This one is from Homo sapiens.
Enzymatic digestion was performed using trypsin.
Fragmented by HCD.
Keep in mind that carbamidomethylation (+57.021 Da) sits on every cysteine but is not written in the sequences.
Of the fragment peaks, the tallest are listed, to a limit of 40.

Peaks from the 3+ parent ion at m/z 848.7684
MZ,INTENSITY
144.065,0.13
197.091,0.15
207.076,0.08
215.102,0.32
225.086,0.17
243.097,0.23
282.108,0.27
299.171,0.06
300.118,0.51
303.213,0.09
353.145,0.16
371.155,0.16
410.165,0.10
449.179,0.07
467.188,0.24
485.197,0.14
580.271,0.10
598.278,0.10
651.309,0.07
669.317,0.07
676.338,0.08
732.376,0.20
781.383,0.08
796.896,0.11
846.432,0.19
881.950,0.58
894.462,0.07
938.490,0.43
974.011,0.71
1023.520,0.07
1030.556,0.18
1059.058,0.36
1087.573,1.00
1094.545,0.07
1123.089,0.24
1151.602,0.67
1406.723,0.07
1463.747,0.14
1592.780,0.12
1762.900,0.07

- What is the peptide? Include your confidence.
  - [Acetyl]-EAGAGGLAIAVEGPSKAEISFEDRK (confidence 99%)

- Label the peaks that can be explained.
  303.213 y2+ +RK, 781.383 y6+, 894.462 y7+ +I, 1094.545 y9+ +AE, 1406.723 y12+ +PSK, 1463.747 y13+ +G, 732.376 y13++, 1592.780 y14+ +E, 796.896 y14++, 846.432 y15++ +V, 1762.900 y16+ +A, 881.950 y16++, 938.490 y17++ +I, 974.011 y18++ +A, 1030.556 y19++ +L, 1059.058 y20++ +G, 1087.573 y21++ +G, 1123.089 y22++ +A, 1151.602 y23++ +G, 243.097 b2+ +[Acetyl]-EA, 300.118 b3+ +G, 371.155 b4+ +A, 485.197 b6+ +GG, 598.278 b7+ +L, 669.317 b8+ +A, 676.338 y5-H2O+, 225.086 b2-H2O+, 282.108 b3-H2O+, 353.145 b4-H2O+, 410.165 b5-H2O+, 467.188 b6-H2O+, 580.271 b7-H2O+, 651.309 b8-H2O+, 144.065 a1+, 215.102 a2+, 299.171 internal-AGGL

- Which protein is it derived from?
  Filamin-A (FLNA, P21333), residues 2265 to 2289.

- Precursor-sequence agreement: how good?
  Taking 848.7695 as the calculated m/z, the error equals -1.3 ppm.

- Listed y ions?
  y2, y6, y7, y9, y12, y13, y14, y15, y16, y17, y18, y19, y20, y21, y22 and y23.